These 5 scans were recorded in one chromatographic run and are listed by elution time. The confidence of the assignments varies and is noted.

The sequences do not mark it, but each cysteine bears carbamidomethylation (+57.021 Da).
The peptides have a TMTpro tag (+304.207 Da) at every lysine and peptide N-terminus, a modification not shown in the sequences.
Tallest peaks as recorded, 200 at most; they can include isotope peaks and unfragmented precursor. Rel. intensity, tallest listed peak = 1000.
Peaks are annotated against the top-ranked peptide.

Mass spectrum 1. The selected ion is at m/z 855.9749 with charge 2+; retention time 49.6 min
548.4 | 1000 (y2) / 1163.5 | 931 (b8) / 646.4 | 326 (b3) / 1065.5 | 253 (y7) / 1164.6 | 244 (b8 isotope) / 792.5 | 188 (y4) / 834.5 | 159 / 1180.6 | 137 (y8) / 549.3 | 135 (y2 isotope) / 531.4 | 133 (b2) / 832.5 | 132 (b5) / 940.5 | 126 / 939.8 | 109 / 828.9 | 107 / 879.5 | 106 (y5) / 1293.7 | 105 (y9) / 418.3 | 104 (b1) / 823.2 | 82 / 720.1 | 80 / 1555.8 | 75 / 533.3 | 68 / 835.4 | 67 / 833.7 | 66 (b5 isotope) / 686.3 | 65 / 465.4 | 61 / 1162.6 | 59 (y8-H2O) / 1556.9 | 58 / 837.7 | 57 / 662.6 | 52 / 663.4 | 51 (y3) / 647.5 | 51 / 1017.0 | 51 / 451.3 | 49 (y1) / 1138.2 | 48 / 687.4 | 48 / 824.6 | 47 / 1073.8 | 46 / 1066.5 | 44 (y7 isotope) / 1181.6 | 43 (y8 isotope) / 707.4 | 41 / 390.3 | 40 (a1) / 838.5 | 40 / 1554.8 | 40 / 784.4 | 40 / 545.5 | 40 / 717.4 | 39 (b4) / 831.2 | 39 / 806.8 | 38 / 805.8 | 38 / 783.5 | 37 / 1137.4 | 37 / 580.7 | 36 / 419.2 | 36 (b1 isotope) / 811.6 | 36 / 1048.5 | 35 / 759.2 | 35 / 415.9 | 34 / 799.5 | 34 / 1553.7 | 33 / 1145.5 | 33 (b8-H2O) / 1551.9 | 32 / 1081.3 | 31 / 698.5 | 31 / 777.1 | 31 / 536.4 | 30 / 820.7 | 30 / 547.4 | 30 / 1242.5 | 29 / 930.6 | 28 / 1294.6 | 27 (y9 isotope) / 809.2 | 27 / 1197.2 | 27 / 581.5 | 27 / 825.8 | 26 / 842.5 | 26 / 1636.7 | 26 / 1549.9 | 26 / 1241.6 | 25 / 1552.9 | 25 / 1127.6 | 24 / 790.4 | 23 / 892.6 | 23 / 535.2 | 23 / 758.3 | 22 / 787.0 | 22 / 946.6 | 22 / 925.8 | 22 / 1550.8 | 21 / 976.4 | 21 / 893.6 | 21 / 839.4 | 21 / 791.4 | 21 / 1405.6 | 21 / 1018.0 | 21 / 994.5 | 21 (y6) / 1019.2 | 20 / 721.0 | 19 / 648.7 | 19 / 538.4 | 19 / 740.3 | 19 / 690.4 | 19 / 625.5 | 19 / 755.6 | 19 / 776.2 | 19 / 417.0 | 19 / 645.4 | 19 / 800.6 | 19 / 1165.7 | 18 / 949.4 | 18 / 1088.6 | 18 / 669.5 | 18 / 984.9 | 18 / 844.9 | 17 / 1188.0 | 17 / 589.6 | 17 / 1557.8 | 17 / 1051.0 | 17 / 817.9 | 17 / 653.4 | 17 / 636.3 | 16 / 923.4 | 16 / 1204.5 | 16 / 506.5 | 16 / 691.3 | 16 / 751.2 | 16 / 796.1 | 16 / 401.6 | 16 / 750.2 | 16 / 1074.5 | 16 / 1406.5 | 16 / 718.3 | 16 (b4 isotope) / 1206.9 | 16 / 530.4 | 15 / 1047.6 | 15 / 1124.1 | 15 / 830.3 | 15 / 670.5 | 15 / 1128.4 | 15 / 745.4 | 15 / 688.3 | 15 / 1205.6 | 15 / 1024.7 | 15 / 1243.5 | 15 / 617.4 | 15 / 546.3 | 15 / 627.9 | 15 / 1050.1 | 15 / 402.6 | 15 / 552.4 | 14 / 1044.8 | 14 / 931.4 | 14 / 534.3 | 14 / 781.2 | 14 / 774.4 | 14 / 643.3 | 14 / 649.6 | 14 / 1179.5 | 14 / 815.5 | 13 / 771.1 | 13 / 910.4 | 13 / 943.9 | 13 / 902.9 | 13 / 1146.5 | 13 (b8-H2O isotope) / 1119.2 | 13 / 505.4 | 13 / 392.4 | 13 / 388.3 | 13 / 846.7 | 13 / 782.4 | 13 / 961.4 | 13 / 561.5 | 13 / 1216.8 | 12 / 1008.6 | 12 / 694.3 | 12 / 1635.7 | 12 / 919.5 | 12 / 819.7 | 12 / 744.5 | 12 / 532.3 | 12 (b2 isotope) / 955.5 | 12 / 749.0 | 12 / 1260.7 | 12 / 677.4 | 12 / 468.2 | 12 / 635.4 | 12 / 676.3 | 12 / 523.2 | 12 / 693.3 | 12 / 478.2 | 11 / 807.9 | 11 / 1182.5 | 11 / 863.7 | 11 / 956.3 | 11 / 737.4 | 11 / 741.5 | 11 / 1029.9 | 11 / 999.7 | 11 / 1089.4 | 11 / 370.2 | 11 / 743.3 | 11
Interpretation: IIN[Deamidated]ADSEDPK
Certainty: 99%
Other possibilities: n/a
Calculated mass: 1709.9333 Da | Precursor mass error: +1.2 ppm | Cleavages seen: 9 of 9 | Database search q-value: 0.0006 | Neutral mass: 1709.935 Da

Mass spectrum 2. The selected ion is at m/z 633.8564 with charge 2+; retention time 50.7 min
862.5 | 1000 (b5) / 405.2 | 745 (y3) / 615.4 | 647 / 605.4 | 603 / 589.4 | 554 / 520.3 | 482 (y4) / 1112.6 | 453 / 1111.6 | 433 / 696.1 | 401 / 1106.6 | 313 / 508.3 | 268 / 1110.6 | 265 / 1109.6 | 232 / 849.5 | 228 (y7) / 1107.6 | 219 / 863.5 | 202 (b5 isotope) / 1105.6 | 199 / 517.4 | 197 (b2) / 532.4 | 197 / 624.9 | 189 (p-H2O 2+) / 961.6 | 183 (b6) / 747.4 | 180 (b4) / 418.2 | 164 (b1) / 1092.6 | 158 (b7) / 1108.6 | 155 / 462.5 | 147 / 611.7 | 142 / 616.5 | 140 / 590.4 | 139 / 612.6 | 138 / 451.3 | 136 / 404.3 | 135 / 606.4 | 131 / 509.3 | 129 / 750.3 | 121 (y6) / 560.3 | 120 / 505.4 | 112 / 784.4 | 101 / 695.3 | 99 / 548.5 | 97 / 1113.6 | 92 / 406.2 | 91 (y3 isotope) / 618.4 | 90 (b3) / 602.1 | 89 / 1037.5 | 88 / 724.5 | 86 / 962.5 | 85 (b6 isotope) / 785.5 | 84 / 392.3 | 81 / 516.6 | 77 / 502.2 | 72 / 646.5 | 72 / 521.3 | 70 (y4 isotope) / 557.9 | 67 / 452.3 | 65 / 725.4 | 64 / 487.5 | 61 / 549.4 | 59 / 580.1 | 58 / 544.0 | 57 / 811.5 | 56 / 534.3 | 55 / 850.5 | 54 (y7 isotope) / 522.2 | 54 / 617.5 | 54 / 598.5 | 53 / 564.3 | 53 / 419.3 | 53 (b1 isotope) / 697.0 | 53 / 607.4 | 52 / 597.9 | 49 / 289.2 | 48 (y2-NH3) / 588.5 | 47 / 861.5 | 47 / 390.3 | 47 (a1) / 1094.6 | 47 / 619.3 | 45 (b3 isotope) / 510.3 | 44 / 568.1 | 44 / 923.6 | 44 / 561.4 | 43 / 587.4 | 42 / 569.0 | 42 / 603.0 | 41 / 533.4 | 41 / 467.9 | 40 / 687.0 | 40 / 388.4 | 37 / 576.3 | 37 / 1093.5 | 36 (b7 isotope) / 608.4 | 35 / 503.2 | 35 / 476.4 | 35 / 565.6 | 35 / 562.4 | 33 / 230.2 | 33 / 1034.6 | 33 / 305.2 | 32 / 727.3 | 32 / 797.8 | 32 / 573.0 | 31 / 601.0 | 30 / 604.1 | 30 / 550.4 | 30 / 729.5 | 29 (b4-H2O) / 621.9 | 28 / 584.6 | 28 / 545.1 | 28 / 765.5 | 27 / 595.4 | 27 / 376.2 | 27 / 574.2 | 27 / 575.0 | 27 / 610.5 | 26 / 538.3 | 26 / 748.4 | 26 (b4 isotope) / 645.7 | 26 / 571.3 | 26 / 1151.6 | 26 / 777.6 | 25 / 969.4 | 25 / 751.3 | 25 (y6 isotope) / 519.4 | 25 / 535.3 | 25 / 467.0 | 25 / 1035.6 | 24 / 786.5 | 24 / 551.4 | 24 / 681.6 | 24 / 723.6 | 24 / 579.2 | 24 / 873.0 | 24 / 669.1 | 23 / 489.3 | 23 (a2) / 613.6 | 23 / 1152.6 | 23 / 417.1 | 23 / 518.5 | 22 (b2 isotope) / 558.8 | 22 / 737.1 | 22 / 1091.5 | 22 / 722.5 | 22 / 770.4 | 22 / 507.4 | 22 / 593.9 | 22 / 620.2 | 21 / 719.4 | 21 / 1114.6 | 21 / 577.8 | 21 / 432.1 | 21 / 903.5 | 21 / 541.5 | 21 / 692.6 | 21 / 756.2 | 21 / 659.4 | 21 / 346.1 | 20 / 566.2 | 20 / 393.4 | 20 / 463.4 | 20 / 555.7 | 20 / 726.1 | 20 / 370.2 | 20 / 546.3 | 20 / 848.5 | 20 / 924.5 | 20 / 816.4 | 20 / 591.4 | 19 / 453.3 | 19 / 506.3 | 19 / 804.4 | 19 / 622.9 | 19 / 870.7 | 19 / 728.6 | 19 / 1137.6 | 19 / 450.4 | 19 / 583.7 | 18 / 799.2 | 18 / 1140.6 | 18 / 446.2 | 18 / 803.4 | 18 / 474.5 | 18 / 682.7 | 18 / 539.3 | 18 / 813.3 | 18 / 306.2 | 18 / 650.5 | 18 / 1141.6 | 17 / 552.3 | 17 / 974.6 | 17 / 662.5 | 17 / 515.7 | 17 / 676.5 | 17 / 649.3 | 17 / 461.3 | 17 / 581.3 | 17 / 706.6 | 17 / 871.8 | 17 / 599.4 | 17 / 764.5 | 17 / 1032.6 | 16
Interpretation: LVTEDVMR
Certainty: 99%
Other possibilities: n/a
Calculated mass: 1265.6974 Da | Precursor mass error: +0.7 ppm | Cleavages seen: 7 of 7 | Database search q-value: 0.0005 | Neutral mass: 1265.698 Da

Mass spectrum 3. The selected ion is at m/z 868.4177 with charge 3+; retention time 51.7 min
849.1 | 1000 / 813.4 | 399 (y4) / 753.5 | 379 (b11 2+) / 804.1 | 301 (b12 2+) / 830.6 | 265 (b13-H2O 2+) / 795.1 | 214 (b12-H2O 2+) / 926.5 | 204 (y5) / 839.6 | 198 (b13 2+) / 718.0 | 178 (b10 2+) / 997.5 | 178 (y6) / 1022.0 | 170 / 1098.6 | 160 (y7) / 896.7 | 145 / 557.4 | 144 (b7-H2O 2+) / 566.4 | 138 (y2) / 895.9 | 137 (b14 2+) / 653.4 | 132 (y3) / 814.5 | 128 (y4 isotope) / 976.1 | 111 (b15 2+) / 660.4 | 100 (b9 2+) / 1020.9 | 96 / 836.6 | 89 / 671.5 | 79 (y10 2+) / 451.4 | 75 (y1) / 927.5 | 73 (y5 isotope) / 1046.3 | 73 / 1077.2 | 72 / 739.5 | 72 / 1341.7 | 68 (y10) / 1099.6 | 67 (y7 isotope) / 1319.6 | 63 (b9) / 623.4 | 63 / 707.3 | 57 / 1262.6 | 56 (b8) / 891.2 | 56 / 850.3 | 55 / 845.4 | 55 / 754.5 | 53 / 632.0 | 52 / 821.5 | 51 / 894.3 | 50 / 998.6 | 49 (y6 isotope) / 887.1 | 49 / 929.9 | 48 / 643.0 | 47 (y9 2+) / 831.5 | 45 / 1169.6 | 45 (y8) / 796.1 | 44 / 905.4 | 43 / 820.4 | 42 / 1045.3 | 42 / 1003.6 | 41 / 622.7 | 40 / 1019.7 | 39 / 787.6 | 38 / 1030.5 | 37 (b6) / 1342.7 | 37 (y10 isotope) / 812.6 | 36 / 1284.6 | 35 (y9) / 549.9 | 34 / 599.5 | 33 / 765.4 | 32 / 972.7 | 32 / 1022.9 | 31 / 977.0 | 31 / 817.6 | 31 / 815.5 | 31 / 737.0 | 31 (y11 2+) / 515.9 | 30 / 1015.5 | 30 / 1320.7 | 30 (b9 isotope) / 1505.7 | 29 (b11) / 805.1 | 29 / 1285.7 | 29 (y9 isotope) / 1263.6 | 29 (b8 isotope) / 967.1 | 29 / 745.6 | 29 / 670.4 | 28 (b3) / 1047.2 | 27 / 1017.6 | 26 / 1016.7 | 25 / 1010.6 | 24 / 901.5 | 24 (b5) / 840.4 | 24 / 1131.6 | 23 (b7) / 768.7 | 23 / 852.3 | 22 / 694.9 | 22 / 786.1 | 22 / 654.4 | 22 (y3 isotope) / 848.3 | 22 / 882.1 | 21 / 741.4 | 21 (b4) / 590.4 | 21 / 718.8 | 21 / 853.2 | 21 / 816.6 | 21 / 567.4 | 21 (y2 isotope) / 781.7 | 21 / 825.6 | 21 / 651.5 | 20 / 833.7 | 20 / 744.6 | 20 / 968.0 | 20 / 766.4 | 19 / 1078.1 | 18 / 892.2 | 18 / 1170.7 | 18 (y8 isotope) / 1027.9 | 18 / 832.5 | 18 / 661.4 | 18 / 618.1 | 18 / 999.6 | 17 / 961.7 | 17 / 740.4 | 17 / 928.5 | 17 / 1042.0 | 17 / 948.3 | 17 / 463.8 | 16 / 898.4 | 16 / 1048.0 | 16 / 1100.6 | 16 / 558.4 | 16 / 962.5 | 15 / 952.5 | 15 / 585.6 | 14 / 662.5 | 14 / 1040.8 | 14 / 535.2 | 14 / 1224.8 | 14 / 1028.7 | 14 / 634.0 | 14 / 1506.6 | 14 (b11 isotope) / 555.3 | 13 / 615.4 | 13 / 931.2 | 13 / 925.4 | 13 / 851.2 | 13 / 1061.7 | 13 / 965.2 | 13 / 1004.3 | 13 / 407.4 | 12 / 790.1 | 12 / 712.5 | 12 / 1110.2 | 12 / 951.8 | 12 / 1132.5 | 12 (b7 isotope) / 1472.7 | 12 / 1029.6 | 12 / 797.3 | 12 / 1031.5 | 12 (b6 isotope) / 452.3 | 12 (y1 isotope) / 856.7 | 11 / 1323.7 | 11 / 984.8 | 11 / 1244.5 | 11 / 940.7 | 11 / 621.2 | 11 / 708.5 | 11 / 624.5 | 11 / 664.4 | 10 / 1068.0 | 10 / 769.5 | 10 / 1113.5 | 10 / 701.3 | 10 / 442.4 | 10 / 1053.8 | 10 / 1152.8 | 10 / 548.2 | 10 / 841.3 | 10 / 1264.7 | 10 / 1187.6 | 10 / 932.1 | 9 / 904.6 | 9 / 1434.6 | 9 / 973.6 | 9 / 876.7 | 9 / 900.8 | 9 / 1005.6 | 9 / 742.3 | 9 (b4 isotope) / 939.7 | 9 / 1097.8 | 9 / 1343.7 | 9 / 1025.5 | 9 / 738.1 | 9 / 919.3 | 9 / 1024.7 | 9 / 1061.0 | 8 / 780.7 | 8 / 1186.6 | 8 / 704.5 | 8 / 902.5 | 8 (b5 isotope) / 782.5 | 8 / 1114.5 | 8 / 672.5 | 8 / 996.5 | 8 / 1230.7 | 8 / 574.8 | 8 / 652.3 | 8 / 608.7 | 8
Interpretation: HLDACETMGN[Deamidated]ATAICSDK
Certainty: 99%
Other possibilities: n/a
Calculated mass: 2602.2323 Da | Precursor mass error: -0.4 ppm | Cleavages seen: 15 of 17 | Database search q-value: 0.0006 | Neutral mass: 2602.231 Da

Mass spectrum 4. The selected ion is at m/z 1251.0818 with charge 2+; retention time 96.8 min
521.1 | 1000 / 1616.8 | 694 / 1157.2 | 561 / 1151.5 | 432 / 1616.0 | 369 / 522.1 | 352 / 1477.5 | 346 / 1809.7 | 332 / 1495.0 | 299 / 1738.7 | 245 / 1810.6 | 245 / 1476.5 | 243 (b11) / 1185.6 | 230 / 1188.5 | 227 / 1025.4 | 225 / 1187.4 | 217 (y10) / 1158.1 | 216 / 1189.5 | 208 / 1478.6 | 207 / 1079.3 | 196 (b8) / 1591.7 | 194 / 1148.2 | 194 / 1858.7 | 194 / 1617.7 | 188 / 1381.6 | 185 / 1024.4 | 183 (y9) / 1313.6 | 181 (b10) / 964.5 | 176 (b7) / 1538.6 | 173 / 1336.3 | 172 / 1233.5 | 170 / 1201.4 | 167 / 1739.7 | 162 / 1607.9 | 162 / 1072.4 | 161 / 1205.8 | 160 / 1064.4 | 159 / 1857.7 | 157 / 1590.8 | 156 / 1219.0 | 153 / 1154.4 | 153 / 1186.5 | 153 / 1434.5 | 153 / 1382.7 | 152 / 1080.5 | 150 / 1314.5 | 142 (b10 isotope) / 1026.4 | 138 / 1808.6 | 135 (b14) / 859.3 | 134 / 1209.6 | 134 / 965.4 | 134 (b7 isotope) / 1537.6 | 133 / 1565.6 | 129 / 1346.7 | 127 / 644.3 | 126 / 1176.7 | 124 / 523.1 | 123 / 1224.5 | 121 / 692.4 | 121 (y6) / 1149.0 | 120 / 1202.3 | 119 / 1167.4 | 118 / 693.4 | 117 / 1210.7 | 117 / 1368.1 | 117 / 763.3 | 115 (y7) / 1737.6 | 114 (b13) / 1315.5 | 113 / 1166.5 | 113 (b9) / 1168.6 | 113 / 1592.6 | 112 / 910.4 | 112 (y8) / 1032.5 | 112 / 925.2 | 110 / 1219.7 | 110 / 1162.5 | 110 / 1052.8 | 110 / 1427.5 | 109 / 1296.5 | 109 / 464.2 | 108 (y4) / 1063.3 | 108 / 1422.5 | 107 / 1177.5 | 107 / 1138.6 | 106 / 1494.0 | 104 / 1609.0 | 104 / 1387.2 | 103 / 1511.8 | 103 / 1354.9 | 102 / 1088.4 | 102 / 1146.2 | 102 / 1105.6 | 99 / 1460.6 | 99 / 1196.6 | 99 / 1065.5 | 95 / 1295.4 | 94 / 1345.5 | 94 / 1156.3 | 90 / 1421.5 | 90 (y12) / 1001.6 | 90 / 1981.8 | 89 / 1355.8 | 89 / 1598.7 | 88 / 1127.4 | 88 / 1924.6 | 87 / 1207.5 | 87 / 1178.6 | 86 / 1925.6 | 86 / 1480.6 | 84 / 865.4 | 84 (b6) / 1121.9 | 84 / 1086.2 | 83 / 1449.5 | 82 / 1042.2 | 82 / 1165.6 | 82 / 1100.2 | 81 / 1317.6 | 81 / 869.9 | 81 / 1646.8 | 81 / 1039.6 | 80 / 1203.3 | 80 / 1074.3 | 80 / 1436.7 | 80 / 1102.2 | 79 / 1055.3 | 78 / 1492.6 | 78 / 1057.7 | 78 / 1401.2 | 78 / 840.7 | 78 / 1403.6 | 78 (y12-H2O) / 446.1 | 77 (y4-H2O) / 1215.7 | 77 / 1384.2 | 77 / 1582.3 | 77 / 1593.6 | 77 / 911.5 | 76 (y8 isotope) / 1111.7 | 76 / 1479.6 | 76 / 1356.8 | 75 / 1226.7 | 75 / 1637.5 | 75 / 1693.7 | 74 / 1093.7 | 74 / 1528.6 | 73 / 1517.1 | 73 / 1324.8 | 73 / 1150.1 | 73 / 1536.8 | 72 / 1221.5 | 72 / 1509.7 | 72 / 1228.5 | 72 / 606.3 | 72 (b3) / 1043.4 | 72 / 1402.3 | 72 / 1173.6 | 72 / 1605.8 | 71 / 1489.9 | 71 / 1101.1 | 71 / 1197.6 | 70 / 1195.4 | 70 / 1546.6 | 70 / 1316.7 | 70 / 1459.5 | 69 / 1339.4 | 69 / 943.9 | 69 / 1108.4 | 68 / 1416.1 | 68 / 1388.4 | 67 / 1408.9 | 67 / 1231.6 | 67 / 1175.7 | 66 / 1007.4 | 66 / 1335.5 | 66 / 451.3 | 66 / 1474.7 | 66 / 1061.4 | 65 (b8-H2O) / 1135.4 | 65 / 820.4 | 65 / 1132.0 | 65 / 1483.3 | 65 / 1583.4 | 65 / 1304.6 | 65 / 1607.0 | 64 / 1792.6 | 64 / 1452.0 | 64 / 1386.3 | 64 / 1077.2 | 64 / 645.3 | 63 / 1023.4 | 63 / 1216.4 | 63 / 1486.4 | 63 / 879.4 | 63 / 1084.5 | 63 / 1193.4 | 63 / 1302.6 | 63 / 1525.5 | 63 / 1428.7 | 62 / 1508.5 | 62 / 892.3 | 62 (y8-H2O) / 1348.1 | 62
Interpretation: ETASGDVDSFYNFADIQM[Oxidation]GI as its M+1 isotope
Certainty: 75%
Other possibilities: ETASGDVDSFYN[Deamidated]FADIQM[Oxidation]GI, probability 10%
Either deamidation, or the instrument picked a heavier isotope.
Neutral mass: 2500.149 Da (M+1 peak)

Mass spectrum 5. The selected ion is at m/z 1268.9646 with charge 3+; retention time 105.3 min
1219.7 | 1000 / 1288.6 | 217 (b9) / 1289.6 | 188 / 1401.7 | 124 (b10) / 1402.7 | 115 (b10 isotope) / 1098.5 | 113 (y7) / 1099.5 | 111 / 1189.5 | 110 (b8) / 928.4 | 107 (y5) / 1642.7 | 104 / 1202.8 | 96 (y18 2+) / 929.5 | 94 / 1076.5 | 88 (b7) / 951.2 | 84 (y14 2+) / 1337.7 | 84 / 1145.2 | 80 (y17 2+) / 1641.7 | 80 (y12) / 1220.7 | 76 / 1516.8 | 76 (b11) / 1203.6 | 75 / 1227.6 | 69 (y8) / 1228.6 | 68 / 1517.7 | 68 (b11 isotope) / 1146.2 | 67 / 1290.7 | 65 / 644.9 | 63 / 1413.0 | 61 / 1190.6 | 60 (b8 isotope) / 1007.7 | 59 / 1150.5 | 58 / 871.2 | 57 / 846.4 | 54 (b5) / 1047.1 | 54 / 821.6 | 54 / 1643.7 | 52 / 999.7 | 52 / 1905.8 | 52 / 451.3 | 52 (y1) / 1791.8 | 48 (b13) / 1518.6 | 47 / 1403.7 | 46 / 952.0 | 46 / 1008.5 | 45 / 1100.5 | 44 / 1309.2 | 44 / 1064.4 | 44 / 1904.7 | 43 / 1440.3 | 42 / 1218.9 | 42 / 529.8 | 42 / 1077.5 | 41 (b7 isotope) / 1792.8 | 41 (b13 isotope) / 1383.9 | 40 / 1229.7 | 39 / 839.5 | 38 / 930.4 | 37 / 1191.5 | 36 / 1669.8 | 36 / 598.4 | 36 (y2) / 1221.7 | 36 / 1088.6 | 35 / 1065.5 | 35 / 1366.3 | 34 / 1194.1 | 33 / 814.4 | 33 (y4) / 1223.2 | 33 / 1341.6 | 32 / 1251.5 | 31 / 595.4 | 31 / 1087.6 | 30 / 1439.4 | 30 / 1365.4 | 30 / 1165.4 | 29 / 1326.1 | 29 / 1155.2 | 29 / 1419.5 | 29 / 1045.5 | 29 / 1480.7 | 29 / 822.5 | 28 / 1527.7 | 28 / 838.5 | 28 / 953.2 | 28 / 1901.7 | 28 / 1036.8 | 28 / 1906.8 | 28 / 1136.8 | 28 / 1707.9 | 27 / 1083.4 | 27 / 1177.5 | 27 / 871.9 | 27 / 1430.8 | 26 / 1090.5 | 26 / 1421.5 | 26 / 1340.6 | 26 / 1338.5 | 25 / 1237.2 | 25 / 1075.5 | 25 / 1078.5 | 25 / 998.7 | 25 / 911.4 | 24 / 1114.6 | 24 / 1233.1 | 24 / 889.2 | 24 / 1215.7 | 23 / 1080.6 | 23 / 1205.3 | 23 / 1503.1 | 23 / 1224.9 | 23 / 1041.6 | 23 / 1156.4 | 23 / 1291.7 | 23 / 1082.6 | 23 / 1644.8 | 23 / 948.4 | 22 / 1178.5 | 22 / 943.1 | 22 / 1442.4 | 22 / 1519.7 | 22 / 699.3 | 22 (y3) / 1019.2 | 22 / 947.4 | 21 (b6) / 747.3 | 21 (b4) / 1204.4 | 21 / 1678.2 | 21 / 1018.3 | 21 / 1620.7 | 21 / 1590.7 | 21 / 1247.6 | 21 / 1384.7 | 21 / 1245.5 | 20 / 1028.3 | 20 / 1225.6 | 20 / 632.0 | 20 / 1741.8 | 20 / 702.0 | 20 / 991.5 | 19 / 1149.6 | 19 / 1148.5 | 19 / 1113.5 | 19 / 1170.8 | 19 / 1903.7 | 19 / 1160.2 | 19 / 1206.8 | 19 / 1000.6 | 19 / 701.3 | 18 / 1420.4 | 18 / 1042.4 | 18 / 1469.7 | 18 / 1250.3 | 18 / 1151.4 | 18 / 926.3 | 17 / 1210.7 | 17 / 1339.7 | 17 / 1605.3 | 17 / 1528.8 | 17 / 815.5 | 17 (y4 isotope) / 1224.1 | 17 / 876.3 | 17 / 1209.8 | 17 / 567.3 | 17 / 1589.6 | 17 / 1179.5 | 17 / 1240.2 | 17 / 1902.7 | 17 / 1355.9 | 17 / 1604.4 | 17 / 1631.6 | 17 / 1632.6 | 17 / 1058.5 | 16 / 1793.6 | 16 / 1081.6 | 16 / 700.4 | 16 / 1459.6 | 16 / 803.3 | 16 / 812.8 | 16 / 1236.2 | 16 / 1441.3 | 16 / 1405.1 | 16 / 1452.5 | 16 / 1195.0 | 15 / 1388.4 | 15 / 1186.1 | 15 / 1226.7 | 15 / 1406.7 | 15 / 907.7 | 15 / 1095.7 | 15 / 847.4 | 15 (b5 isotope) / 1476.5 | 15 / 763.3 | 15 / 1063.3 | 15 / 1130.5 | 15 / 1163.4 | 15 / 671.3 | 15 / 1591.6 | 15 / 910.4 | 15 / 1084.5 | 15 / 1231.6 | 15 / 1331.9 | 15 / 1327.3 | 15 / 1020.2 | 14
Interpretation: SPEEVTELVLDN[Deamidated]CLCVN[Deamidated]GEIEGLNDTFK
Certainty: 95%
Other possibilities: n/a
Calculated mass: 3803.8618 Da | Precursor mass error: +2.7 ppm | Cleavages seen: 18 of 27 | Neutral mass: 3803.872 Da

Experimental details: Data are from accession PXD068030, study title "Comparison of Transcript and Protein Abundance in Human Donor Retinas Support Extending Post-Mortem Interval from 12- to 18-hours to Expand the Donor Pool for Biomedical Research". organism=Homo sapiens. The sample: material: retina (macular punch inferior to fovea); mixed in multiplex: post-mortem interval 12 h and 18 h, 7 donors; fraction: high pH fraction 21% acetonitrile. Peptides were generated by digestion with trypsin. The measurements used Orbitrap Eclipse as the mass spectrometer and CID for fragmentation. Fragments were measured at unit resolution, so match them within 0.5 m/z.